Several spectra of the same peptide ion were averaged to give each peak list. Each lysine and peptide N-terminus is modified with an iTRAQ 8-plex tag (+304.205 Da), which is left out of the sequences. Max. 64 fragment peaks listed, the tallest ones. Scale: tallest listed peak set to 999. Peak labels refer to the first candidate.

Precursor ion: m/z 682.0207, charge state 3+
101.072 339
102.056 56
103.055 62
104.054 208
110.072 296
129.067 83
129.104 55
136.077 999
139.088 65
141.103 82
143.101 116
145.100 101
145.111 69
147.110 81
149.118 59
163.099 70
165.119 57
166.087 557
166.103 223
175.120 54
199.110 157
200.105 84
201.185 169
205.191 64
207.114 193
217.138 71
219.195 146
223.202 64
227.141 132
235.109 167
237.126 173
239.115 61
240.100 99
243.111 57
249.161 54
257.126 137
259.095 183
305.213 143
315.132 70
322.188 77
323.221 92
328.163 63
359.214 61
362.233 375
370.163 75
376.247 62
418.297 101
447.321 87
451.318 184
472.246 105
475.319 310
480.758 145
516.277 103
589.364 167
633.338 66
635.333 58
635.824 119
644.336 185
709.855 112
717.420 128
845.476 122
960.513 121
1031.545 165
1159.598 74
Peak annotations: y1 +F at 166.087; y2 +A at 237.126; b1 +G at 362.233; b2 +I at 475.319; b3 +N at 589.364; b4 +Q at 717.420; b5 +Q at 845.476; b6 +D at 960.513; b7 +A at 1031.545; b8 +Q at 1159.598; a2 at 447.321; internal QDA at 315.132; internal AQQ at 328.163; Imm-Q at 101.072; Imm-M at 104.054; Imm-Y at 136.077; intact tag at 305.213
Likeliest peptide: GINQQDAQQMIIYAF
ID confidence: near certain, 99%
Monoisotopic mass: 2043.0402 Da
Explained intensity: 45%
Bond coverage: 10 of 14
Organism: Escherichia coli

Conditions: Species of origin: Escherichia coli. Fragmentation: HCD.